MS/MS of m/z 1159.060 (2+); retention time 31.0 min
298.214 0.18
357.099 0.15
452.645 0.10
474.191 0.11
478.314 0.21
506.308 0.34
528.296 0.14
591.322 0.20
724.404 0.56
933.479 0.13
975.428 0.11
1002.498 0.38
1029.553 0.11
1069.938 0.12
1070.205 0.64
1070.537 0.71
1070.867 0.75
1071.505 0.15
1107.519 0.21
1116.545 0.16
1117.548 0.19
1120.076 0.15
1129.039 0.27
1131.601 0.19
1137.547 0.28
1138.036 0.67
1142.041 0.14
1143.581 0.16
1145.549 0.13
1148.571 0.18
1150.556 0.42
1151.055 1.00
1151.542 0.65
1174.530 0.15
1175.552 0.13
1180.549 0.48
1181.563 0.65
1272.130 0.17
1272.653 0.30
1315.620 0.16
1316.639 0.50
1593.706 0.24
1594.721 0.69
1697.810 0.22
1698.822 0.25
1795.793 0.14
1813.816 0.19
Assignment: AILAHPEFIEGDYDTSFLTR with a sodium ion in place of a proton (+21.982 Da) (unlocalised)
Certainty: low
Neutral mass: 2316.105 Da
Explained peaks: {"298.214": "b3", "478.314": "a5", "506.308": "b5", "724.404": "y6", "1002.498": "y8", "1143.581": "b10", "1150.556": "parent-NH3^2", "1151.055": "parent-NH3^2+i", "1174.530": "y10", "1315.620": "b12", "1593.706": "b14"}

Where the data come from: This one is from Myxococcus xanthus DK 1622. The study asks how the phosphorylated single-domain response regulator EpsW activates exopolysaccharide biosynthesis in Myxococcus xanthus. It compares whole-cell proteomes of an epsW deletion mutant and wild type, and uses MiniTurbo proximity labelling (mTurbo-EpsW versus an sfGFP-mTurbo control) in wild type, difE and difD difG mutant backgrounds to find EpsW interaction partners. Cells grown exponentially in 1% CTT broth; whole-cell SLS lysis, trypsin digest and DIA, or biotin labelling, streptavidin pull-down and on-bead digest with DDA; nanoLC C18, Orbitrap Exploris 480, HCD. Digested with trypsin. Acquisition: HCD on Orbitrap Exploris 480.